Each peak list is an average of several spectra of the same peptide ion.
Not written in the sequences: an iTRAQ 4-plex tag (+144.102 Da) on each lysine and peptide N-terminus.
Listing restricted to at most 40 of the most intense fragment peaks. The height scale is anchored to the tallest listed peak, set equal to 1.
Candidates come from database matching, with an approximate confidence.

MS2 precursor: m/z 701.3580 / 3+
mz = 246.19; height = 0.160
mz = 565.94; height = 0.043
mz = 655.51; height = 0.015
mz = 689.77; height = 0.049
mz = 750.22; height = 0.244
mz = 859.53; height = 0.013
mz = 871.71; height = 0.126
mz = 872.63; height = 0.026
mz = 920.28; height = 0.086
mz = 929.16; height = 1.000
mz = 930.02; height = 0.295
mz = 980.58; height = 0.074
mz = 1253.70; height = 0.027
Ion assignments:
* 246.19 = y2
* 859.53 = y7
* 565.94 = b9++
* 871.71 = b14++
* 929.16 = b15++
* 920.28 = b15-H2O++
* 750.22 = y13++ or b12++
Call: NSEELREGAIQQLEN[+0.9840]AR [0.85] or something else [0.15]
Calculated monoisotopic mass: 2101.0522 Da; Intensity explained: 78%; Cleavages seen: 4 of 16; From protein: ATP synthase subunit b, chloroplastic (atpF, P56759); Residues: 66-82; Protein's organism: Arabidopsis thaliana

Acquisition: The biological source of the sample is Arabidopsis thaliana. Fragmentation: CID. Fragment m/z values are accurate only to about 0.5.